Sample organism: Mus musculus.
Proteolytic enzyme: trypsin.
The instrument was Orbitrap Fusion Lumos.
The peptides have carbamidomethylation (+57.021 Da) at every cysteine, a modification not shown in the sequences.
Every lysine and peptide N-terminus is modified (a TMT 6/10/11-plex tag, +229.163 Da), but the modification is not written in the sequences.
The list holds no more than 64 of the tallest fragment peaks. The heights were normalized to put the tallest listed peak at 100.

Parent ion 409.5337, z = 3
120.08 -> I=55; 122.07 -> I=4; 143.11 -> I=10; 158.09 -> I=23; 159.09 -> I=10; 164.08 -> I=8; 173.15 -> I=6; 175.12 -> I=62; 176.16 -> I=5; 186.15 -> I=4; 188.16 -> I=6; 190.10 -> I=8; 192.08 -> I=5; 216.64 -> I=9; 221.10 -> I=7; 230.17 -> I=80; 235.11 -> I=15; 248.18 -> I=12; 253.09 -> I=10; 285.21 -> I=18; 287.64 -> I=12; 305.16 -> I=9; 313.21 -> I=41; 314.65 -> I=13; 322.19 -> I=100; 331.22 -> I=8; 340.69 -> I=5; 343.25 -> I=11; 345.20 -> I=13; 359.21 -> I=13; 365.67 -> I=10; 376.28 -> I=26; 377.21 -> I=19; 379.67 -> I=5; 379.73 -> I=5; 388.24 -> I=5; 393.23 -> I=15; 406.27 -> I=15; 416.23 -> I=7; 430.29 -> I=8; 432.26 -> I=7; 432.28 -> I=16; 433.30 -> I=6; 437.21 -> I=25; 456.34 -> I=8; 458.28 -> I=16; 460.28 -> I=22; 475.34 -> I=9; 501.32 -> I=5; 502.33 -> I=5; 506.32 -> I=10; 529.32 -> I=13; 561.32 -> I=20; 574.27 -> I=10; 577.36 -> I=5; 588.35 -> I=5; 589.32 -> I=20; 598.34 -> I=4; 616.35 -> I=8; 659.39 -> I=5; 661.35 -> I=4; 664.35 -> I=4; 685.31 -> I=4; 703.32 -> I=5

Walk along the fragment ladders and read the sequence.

The precursor sits at m/z 409.5337 with charge 3+, so the neutral mass is 1225.579 Da.

y series from the C-terminal end, starting value H2O + H+ (19.018):
y1 175.12: +156.10 = R
y2 322.19: +147.07 = F
y3 437.21: +115.02 = D
y4 574.27: +137.06 = H
y5 703.32: +129.05 = E
Spacing between the final y ion and MH+: 523.27 = possibly F + M(+15.99), or M + Y, after taking off the terminal +229.16 (order not shown)

These singly charged ions give only part of the sequence: [523.27]EHDFR.

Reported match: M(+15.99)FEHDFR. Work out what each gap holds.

523.27 = (+229.16)-M(+15.99)F (calculated 523.267)
Total: 1225.575 Da calculated, 1225.579 Da from the precursor.

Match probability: 99%
Fragment assignments:
175.12  y1
322.19  y2
437.21  y3
574.27  y4
287.64  y4^2
703.32  y5
235.11  y5^3
377.21  b1
158.09  y1-NH3
305.16  y2-NH3
685.31  y5-H2O
460.28  b2-CH4SO
589.32  b3-CH4SO
120.08  immonium F
230.17  whole tag